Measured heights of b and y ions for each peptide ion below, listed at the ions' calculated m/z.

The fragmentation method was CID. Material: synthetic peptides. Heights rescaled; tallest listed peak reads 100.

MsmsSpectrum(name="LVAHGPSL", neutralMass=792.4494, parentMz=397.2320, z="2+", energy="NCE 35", mass=[132.102, 213.160, 219.134, 284.197, 316.187, 331.685, 340.690, 373.208, 421.256, 478.277, 510.267, 575.330, 581.304, 662.362, 680.373], int=[7, 28, 5, 1, 2, 6, 5, 7, 4, 2, 2, 4, 100, 26, 13], label=["y1", "b2", "y2", "b3", "y3", "b7++", "y7++", "y4", "b4", "b5", "y5", "b6", "y6", "b7", "y7"])

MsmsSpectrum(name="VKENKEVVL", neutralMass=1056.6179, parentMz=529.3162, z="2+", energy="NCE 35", mass=[228.171, 231.170, 357.213, 414.235, 415.735, 459.281, 463.769, 471.256, 479.782, 587.376, 599.351, 701.419, 728.394, 827.462, 830.462, 926.531], int=[7, 9, 4, 14, 2, 2, 100, 8, 19, 2, 5, 7, 20, 31, 30, 7], label=["b2", "y2", "b3", "b7++", "y7++", "y4", "b8++", "b4", "y8++", "y5", "b5", "y6", "b6", "b7", "y7", "b8"])

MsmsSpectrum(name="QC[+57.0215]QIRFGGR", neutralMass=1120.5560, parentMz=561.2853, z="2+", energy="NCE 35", mass=[175.119, 232.140, 289.096, 296.669, 343.674, 353.211, 417.155, 436.230, 445.719, 474.229, 497.256, 530.239, 592.331, 686.340, 705.415, 833.409, 947.452, 993.505], int=[70, 6, 39, 12, 6, 9, 39, 100, 9, 36, 58, 82, 15, 36, 15, 18, 58, 15], label=["y1", "y2", "b2", "y5++", "b5++", "y6++", "b3", "y4", "b7++", "b8++", "y8++", "b4", "y5", "b5", "y6", "b6", "b8", "y8"])

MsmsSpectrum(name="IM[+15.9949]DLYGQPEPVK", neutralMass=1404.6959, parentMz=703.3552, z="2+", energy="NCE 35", mass=[246.181, 261.127, 343.234, 349.198, 376.154, 377.708, 459.240, 472.277, 489.238, 515.782, 569.329, 573.295, 646.813, 652.301, 697.388, 709.323, 754.409, 837.381, 917.473, 934.434, 1030.557, 1063.476, 1145.584, 1160.529, 1259.598, 1292.619], int=[3, 15, 25, 3, 36, 5, 7, 13, 28, 7, 85, 13, 20, 43, 3, 3, 100, 46, 98, 18, 21, 26, 80, 3, 18, 3], label=["y2", "b2", "y3", "y6++", "b3", "y7++", "y8++", "y4", "b4", "y9++", "y5", "y10++", "y11++", "b5", "y6", "b6", "y7", "b7", "y8", "b8", "y9", "b9", "y10", "b10", "b11", "y11"])

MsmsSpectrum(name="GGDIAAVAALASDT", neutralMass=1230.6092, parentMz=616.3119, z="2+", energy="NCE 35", mass=[235.092, 322.124, 343.161, 393.162, 414.198, 485.235, 506.246, 577.283, 584.304, 648.320, 655.341, 726.378, 747.388, 818.425, 839.462, 889.463, 910.499, 997.531, 1112.558], int=[1, 3, 2, 10, 6, 15, 12, 17, 93, 100, 17, 16, 17, 10, 26, 5, 16, 4, 4], label=["y2", "y3", "b4", "y4", "b5", "b6", "y5", "y6", "b7", "y7", "b8", "b9", "y8", "y9", "b10", "y10", "b11", "b12", "b13"])

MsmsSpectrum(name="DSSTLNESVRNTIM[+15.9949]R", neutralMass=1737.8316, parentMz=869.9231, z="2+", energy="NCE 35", mass=[496.769, 650.329, 725.378, 747.316, 768.894, 782.867, 806.430, 812.410, 1089.517, 1304.608, 1417.692, 1564.727], int=[2, 2, 4, 2, 2, 1, 1, 100, 4, 1, 2, 2], label=["y8++", "y5", "y12++", "b7", "y13++", "b14++", "y6", "y14++", "b10", "b12", "b13", "b14"])

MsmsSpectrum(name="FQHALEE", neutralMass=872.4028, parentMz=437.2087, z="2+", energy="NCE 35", mass=[148.060, 242.619, 276.134, 277.103, 299.645, 363.682, 390.187, 413.193, 461.224, 484.230, 597.314, 598.283, 726.342], int=[39, 2, 4, 13, 3, 28, 4, 7, 3, 11, 61, 25, 100], label=["y1", "b4++", "b2", "y2", "y5++", "b6++", "y3", "b3", "y4", "b4", "b5", "y5", "y6"])

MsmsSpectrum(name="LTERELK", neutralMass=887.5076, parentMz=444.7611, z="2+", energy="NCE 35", mass=[147.113, 215.139, 260.197, 273.174, 315.166, 337.695, 344.182, 371.708, 388.219, 389.239, 500.283, 545.341, 629.325, 674.383, 742.409, 775.431], int=[19, 13, 45, 2, 2, 9, 2, 5, 38, 5, 7, 27, 98, 43, 100, 24], label=["y1", "b2", "y2", "y4++", "b5++", "y5++", "b3", "b6++", "y6++", "y3", "b4", "y4", "b5", "y5", "b6", "y6"])

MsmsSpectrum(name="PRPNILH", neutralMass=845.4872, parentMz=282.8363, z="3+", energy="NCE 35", mass=[127.584, 156.077, 191.626, 233.132, 254.161, 269.161, 289.674, 297.174, 346.216, 375.224, 382.245, 465.257, 496.288], int=[6, 13, 1, 3, 48, 11, 3, 100, 2, 23, 7, 4, 2], label=["b2++", "y1", "y3++", "b4++", "b2", "y2", "b5++", "y5++", "b6++", "y6++", "y3", "b4", "y4"])

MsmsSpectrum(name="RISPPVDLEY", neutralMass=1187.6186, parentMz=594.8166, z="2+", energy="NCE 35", mass=[182.081, 270.192, 311.124, 357.224, 383.216, 424.208, 439.758, 504.280, 539.235, 650.398, 765.425, 832.409, 878.509, 919.441, 1007.552], int=[7, 2, 7, 9, 1, 2, 24, 100, 8, 12, 9, 8, 22, 1, 23], label=["y1", "b2", "y2", "b3", "b7++", "y3", "b8++", "b9++", "y4", "b6", "b7", "y7", "b8", "y8", "b9"])

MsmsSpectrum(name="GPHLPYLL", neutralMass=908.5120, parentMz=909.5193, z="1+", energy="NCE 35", mass=[292.140, 405.224, 408.249, 502.277, 505.302, 618.386, 665.341, 755.445, 778.425, 852.498], int=[6, 63, 1, 3, 36, 15, 13, 64, 100, 1], label=["b3", "b4", "y3", "b5", "y4", "y5", "b6", "y6", "b7", "y7"])

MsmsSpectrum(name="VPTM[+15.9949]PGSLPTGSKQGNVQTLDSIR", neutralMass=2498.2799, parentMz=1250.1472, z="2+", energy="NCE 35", mass=[375.235, 445.212, 490.262, 603.346, 704.394, 799.402, 832.452, 850.950, 907.492, 931.521, 951.008, 979.519, 997.502, 1028.045, 1045.564, 1063.033, 1101.563, 1102.585, 1152.087, 1200.613, 1230.644, 1269.651, 1358.739, 1397.709, 1445.771, 1454.731, 1502.792, 1568.774, 1603.840, 1667.842, 1700.893, 1795.901, 1813.977, 1901.009, 1958.030], int=[14, 4, 6, 8, 12, 10, 10, 8, 2, 10, 2, 2, 4, 88, 8, 2, 22, 33, 22, 33, 12, 2, 8, 4, 6, 2, 10, 4, 6, 6, 100, 6, 8, 4, 2], label=["y3", "b4", "y4", "y5", "y6", "b8", "y7", "y16++", "y17++", "y8", "y18++", "y19++", "b10", "y20++", "y9", "b21++", "y21++", "y10", "y22++", "y23++", "y11", "b13", "y12", "b14", "y13", "b15", "y14", "b16", "y15", "b17", "y16", "b18", "y17", "y18", "y19"])

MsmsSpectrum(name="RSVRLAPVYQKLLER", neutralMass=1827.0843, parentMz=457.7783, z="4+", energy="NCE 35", mass=[175.119, 228.482, 250.159, 265.668, 304.162, 306.701, 329.716, 342.219, 343.209, 382.561, 390.746, 393.745, 406.240, 417.246, 433.595, 440.280, 443.934, 471.289, 475.277, 495.968, 499.310, 508.984, 521.811, 524.811, 528.991, 530.330, 551.998, 558.002, 573.338, 585.841, 612.394, 649.888, 658.425, 665.398, 706.430, 743.449, 786.483], int=[8, 1, 3, 4, 10, 2, 6, 10, 2, 4, 4, 3, 2, 40, 8, 54, 11, 28, 4, 3, 5, 8, 89, 3, 11, 83, 5, 6, 9, 100, 1, 39, 25, 2, 2, 1, 3], label=["y1", "b6+++", "b4++", "y4++", "y2", "b5++", "y5++", "b6++", "b3", "y9+++", "b7++", "y6++", "y10+++", "y3", "b11+++", "b8++", "y11+++", "b12+++", "y7++", "y12+++", "b4", "b13+++", "b9++", "y8++", "y13+++", "y4", "b14+++", "y14+++", "y9++", "b10++", "b5", "b11++", "y5", "y11++", "b12++", "y12++", "y6"])

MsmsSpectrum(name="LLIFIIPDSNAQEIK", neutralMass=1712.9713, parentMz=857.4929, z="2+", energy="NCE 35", mass=[340.259, 487.328, 600.412, 687.867, 713.496, 744.409, 789.410, 904.437, 1001.490, 1114.574, 1227.658, 1325.746, 1374.726, 1454.789, 1567.873], int=[2, 12, 32, 4, 35, 3, 1, 1, 100, 26, 8, 1, 3, 1, 2], label=["b3", "b4", "b5", "y12++", "b6", "y13++", "y7", "y8", "y9", "y10", "y11", "b12", "y12", "b13", "b14"])